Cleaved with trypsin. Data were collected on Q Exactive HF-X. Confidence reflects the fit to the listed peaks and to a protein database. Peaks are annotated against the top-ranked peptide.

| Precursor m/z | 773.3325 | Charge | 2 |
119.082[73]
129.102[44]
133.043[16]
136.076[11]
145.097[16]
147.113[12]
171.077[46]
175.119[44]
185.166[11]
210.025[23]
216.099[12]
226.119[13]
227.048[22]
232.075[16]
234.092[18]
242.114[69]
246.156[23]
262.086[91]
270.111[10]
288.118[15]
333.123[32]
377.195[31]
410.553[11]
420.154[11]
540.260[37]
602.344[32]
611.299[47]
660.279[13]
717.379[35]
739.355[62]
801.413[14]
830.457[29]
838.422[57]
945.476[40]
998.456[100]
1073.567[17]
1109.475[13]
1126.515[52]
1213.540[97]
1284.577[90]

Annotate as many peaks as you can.
m/z 175.12: y1
m/z 246.16: y2
m/z 377.20: y3
m/z 540.26: y4
m/z 611.30: y5
m/z 739.36: y6
m/z 838.42: y7
m/z 998.46: y8
m/z 1126.52: y9
m/z 1213.54: y10
m/z 1284.58: y11
m/z 262.09: b2
m/z 333.12: b3
m/z 420.15: b4
m/z 1109.48: y9-NH3
m/z 234.09: a2
m/z 216.10: internal SQ
m/z 232.08: internal C(cam)A
m/z 133.04: immonium C(cam)
m/z 136.08: immonium Y

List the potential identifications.
TC(cam)ASQC(cam)VQAYMAR, probability 0.99

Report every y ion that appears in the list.
y1, y2, y3, y4, y5, y6, y7, y8, y9, y10 and y11.

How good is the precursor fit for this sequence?
theoretical_mz=773.3340; error=-1.9 ppm.